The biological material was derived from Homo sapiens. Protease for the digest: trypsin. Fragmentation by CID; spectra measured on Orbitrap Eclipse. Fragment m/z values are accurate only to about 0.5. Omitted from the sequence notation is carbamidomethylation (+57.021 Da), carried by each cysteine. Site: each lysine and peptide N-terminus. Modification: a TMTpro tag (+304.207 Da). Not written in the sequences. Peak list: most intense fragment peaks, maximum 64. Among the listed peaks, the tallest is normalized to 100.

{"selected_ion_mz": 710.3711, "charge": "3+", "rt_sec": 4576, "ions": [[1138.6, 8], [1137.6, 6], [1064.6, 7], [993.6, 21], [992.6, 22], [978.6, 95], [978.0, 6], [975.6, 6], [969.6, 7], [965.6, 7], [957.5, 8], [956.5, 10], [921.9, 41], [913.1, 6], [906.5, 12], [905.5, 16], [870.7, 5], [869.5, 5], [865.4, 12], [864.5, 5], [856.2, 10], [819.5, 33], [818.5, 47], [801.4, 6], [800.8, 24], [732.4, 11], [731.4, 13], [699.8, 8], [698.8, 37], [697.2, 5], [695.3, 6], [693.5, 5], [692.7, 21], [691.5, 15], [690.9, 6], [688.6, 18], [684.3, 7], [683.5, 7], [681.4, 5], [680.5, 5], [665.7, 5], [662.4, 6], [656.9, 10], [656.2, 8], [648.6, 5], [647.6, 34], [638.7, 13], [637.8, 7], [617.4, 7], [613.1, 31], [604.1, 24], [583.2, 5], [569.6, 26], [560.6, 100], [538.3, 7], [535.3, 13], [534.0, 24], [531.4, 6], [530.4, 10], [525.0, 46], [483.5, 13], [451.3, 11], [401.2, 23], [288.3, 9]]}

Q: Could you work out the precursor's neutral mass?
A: 2128.091 Da; that is (m/z − 1.00728) times 3.

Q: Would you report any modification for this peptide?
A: Negative.

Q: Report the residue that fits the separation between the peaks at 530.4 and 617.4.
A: The step is 87.0; serine (S) has residue mass 87.0 and matches it.

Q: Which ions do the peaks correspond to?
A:
y2+: 288.3
y4+: 530.4
y5+: 617.4
y6+: 731.4
y8+: 905.5
y9+: 992.6
b6+: 965.6
b6++: 483.5
b8+: 1137.6
b8++: 569.6
b9++: 613.1
b13++: 800.8
b14++: 865.4
b15++: 921.9
b16++: 978.0
b8-H2O++: 560.6
b9-H2O++: 604.1
b11-H2O++: 690.9
b14-H2O++: 856.2
b10-H2O++ or y12-H2O++: 647.6
y12++ or b10++: 656.2
y7+ or b5+: 818.5

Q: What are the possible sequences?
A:
1. TEPSVFTASSSNSELIR (99%)

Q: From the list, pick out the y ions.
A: y2, y4, y5, y6, y8 and y9.